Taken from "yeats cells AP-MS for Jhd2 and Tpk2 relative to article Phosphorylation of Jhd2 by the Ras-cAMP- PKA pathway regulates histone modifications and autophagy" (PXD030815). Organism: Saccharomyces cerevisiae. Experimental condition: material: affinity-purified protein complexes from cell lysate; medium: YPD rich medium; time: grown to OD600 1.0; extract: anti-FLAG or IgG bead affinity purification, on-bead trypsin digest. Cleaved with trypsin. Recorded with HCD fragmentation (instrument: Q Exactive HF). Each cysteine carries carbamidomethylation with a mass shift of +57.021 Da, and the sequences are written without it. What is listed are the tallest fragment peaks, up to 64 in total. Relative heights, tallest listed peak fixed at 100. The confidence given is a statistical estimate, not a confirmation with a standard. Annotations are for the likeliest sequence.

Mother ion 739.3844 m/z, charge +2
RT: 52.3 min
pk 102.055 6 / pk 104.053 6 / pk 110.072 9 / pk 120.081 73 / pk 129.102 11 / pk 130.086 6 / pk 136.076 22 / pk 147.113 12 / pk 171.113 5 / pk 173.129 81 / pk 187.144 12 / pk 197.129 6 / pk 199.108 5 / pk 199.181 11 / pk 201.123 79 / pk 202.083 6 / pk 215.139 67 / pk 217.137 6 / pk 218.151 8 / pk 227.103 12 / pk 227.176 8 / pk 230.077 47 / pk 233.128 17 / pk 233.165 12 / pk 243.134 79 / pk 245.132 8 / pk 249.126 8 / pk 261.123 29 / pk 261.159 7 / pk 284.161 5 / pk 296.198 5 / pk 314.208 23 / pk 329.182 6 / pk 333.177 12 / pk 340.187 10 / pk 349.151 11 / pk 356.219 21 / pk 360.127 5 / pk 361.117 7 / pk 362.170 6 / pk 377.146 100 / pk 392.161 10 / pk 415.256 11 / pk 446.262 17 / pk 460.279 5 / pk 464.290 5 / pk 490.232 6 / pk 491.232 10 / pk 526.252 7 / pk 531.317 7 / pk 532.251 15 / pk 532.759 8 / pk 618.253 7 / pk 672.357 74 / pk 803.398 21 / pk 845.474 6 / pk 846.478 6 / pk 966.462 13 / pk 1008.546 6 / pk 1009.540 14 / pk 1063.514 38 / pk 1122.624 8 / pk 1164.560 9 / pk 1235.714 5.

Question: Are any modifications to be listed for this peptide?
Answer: No reportable modification.

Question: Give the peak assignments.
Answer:
147.113,y1 +K
333.177,y3 +GE
446.262,y4 +I
672.357,y6 +PE
803.398,y7 +M
966.462,y8 +Y
1063.514,y9 +P
1164.560,y10 +T
201.123,b2 +SI
314.208,b3 +I
415.256,b4 +T
129.102,y1-H2O
130.086,y1-NH3
296.198,b3-H2O
173.129,a2
340.187,int(PEI)
362.170,int(TPY)
392.161,int(PYM)
526.252,int(PEIGE)
102.055,imm E
104.053,imm M
136.076,imm Y

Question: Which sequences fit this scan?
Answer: SIITPYMPEIGEK (high)

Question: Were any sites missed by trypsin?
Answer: No missed sites.